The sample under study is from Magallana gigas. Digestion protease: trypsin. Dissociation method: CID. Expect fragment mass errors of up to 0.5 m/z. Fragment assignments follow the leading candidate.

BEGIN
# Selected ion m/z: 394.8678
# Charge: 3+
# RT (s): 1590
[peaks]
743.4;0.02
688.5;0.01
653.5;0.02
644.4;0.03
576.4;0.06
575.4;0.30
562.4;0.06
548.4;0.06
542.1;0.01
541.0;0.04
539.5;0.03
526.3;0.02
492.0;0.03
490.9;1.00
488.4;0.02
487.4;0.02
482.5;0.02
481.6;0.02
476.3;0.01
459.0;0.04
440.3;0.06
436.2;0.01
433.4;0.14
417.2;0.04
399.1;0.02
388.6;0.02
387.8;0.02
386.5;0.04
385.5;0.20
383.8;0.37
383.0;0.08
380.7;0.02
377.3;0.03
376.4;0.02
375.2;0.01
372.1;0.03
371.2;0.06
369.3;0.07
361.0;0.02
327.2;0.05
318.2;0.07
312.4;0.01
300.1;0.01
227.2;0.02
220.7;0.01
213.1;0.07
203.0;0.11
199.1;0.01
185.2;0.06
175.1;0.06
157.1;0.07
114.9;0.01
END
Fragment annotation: b2 at 203.0, b3 at 318.2, y6^2 at 327.2, y3 at 369.3, y7^2 at 383.8, b4 at 417.2, y8^2 at 433.4, y4 at 440.3, y9^2 at 490.9, y10^2 at 548.4, b6 at 644.4, b7 at 743.4
Sequences that fit: {"SDDVINVAGHR": 0.99}
Modified residues: none | Theoretical neutral mass: 1181.5789 Da | Matched intensity: 55% | Bond coverage: 8 of 10 | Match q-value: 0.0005